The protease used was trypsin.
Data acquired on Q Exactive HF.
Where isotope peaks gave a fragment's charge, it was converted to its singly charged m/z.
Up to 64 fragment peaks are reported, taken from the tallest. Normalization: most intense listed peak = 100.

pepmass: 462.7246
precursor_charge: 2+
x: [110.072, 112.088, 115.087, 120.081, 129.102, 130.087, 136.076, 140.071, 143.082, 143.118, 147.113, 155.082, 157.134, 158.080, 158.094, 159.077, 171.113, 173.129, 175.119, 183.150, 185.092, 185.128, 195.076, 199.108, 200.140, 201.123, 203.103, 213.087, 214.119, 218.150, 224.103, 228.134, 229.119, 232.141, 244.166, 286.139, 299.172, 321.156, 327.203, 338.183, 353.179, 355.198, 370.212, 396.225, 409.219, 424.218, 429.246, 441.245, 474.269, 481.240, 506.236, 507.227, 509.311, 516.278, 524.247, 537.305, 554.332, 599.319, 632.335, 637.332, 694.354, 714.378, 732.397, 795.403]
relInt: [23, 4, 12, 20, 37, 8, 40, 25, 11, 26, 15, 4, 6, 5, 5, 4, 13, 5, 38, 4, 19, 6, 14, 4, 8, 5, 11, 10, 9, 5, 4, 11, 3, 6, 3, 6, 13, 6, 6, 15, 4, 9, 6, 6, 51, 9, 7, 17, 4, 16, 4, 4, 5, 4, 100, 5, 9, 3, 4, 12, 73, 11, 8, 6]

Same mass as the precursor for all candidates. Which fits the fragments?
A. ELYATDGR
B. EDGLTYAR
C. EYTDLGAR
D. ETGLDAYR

Answer: D, ETGLDAYR.

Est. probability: 0.99
Assigned peaks:
Imm-R-NH3 112.088
Imm-Y 136.076
internal-GL-CO 143.118
y1-NH3 158.094
internal-TG 159.077
internal-GL 171.113
y1 175.119
internal-LD-CO 201.123
a2 203.103
b2-H2O 213.087
internal-LD 229.119
internal-GLD 286.139
y2-NH3 321.156
y2 338.183
y3 409.219
y4-H2O 506.236
y4 524.247
y5 637.332
y6 694.354
y7 795.403